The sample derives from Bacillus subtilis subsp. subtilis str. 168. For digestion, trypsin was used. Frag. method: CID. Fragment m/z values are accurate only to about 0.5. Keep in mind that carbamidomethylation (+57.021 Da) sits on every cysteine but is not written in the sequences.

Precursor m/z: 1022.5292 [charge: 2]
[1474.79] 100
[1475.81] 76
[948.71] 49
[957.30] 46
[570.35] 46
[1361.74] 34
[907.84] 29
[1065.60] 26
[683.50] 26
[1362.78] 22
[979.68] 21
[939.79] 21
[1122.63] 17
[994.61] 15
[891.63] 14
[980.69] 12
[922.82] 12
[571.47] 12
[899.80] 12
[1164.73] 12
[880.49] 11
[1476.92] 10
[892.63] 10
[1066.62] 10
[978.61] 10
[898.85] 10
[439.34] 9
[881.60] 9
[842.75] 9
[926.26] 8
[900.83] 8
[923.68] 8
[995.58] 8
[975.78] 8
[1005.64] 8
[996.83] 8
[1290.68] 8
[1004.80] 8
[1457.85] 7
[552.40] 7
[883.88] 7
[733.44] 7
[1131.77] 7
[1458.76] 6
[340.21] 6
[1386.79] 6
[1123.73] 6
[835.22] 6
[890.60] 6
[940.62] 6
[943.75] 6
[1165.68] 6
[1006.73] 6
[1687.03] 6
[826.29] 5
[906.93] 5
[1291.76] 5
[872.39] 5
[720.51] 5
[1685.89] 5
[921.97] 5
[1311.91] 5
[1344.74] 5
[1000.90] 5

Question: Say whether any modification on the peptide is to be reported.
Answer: No, none to report.

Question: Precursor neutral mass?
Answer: Computed: 2043.044 Da. Method: (m/z − 1.00728) × 2.

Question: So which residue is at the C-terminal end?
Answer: L/I, that is, leucine or isoleucine.

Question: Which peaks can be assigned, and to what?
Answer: 570.35: y5; 683.50: y6; 922.82: y9; 979.68: y10; 1164.73: y12; 1311.91: y13; 733.44: b6; 880.49: b7; 994.61: b8; 1065.60: b9; 1122.63: b10; 1290.68: b12; 1361.74: b13; 1474.79: b14; 552.40: y5-H2O; 1344.74: b13-NH3; 1457.85: b14-NH3; 957.30: y18(2+) or b18(2+); 571.47: y5+i; 923.68: y9+i; 980.69: y10+i; 995.58: b8+i; 1066.62: b9+i; 1123.73: b10+i; 1165.68: y12+i; 1291.76: b12+i; 1362.78: b13+i; 1458.76: b14-NH3+i; 1475.81: b14+i

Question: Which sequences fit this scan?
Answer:
1. MERTTNFNAGPAALPLEVL (0.99)